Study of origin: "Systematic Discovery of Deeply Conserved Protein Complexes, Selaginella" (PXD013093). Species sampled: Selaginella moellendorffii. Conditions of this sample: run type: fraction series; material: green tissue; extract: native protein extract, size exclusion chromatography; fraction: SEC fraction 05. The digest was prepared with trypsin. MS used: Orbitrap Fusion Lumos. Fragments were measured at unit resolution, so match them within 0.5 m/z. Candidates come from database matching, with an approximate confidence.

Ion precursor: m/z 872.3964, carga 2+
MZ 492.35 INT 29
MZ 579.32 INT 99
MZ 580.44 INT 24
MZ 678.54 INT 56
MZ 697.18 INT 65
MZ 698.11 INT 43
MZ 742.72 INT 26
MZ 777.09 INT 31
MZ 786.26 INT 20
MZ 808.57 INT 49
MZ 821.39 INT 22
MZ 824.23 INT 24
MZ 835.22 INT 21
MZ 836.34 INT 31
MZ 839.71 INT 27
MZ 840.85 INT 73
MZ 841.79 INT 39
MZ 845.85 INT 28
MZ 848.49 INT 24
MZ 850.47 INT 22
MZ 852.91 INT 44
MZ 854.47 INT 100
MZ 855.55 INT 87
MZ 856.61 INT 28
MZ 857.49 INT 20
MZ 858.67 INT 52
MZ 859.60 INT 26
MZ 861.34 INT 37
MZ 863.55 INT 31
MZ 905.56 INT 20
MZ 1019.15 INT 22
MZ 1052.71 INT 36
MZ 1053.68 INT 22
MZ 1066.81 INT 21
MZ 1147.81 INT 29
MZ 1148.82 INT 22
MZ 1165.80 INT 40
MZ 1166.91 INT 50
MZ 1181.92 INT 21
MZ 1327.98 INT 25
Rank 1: LDSTFQM(ox)QVVSSDDR [very high, 99%]
Mods: oxidation on M7
Elemental formula: C71H114N20O29S
Mass error: +0.1 ppm
Explained intensity: 31%
Cleavages seen: 6 of 14
Fragment ions: 579.32 is y5 | 678.54 is y6 | 1165.80 is b10 | 1052.71 is y9 | 863.55 is p-H2O++ | 1147.81 is b10-H2O | 492.35 is y4 | 839.71 is b7 | 1327.98 is y11 | 580.44 is y5 isotope | 1053.68 is y9 isotope | 1066.81 is b9 | 905.56 is y8